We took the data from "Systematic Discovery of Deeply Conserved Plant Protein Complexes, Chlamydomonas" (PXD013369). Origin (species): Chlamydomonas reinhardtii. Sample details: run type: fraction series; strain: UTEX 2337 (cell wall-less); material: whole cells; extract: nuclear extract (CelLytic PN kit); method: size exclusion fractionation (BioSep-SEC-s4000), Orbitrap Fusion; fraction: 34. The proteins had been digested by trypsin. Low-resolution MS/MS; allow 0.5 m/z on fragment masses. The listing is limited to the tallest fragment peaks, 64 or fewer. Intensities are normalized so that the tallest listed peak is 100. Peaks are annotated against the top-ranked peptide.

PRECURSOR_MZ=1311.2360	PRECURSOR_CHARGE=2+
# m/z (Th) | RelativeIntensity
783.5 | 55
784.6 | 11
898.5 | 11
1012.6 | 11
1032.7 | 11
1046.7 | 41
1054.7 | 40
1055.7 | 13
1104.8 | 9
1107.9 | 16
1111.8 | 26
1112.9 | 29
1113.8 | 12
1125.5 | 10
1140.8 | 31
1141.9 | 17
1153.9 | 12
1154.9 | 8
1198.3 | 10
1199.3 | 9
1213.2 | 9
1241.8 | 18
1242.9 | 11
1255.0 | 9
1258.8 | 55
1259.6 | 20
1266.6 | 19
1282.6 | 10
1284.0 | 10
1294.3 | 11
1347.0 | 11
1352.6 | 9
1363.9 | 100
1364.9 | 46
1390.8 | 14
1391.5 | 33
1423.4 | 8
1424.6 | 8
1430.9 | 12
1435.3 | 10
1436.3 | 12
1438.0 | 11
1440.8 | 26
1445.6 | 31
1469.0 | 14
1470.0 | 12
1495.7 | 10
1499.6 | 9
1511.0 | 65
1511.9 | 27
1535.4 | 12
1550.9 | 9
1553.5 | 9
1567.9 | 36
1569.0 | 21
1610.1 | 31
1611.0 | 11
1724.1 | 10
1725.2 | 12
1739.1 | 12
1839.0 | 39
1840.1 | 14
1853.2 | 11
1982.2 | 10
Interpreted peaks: y7 783.5 | y8 +D 898.5 | y10 +GV 1054.7 | y11 +V 1153.9 | y13 +PL 1363.9 | y14 +F 1511.0 | y15 +V 1610.1 | y16 +E 1739.1 | y17 +N 1853.2 | y18 +E 1982.2 | y22 2+ 1198.3 | y23 2+ +I 1255.0 | b9 1012.6 | b10 +V 1111.8 | b11 +F 1258.8 | b13 +PL 1469.0 | b14 +V 1567.9 | b16 +GV 1724.1 | b17 +D 1839.0 | b11-NH3 1241.8 | b14-NH3 1550.9 | y7 isotope 784.6 | y10 isotope 1055.7 | y11 isotope 1154.9 | b11-NH3 isotope 1242.9 | b11 isotope 1259.6 | y13 isotope 1364.9 | b13 isotope 1470.0 | y14 isotope 1511.9 | b14 isotope 1569.0 | y15 isotope 1611.0 | b16 isotope 1725.2 | b17 isotope 1840.1
Top hit: IIKDVAENEVFPLVGVDPLIEIAK [99%]
Calculated mass: 2620.4728 Da
Precursor mass error: -5.8 ppm
Backbone bonds with an ion: 12 of 23
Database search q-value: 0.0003
Protein: Citrate synthase (CHLRE_03g149100v5, A0A2K3DVJ7)
Species: Chlamydomonas reinhardtii
Precursor neutral mass: 2620.457 Da
Residues the ladder does not order: K3-A6, P12-L13, G15-V16, P18-K24